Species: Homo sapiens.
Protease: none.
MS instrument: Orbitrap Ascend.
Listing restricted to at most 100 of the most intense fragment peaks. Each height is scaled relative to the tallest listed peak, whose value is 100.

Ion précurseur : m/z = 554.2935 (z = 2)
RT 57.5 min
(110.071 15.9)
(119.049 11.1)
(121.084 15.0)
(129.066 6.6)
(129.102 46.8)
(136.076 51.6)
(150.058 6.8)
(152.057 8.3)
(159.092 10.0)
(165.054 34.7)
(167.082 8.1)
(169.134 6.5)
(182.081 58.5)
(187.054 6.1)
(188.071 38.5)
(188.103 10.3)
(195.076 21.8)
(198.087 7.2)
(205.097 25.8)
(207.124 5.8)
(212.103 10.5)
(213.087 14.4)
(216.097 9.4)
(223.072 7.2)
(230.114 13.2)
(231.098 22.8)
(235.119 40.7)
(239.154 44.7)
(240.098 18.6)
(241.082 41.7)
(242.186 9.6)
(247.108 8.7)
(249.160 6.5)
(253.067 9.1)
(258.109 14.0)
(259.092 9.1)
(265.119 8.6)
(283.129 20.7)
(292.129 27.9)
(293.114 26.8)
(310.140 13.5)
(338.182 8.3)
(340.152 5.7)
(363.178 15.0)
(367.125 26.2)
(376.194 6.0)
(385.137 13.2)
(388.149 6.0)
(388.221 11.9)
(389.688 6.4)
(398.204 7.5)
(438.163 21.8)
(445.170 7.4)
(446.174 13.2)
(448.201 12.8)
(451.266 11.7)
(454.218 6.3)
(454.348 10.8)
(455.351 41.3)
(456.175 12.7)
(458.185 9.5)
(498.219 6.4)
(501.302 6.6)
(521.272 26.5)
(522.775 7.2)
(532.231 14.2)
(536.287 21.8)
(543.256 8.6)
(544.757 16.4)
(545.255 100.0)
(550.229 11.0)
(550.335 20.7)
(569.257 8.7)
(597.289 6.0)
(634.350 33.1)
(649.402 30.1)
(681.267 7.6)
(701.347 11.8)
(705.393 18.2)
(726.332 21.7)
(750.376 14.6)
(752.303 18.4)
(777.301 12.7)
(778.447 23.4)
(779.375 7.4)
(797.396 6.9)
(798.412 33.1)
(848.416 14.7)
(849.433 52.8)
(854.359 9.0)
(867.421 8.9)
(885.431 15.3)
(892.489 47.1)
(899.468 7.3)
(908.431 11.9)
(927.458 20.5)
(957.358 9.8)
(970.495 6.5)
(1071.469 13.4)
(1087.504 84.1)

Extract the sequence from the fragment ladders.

Given a precursor m/z of 554.2935 and a charge of 2+, the neutral mass equals 1106.572 Da.

y series, C-terminal residue first, counted from water plus a proton (19.018):
y1 182.081: +163.063 = Y
y2 338.182: +156.101 = R
y3 451.266: +113.084 = L/I
y4 550.335: +99.069 = V
y5 649.402: +99.067 = V
y6 778.447: +129.045 = E
y7 892.489: +114.042 = N
Last y ion to whole peptide (MH+): 215.09 = maybe N + T, or Q + S; order not shown

From these steps alone: <215.09>NEVVLRY. Mass does not tell L from I, so L stands for either.

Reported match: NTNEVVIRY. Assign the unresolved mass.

Gap 215.09 -> NT (215.091)
Its calculated mass is 1106.572 Da, and the precursor gives 1106.572.

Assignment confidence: 99%
Assignments:
182.08,y1+
338.18,y2+
451.27,y3+
550.34,y4+
649.40,y5+
778.45,y6+
892.49,y7+
216.10,b2+
198.09,b2-H2O+
188.10,a2+
136.08,immonium Y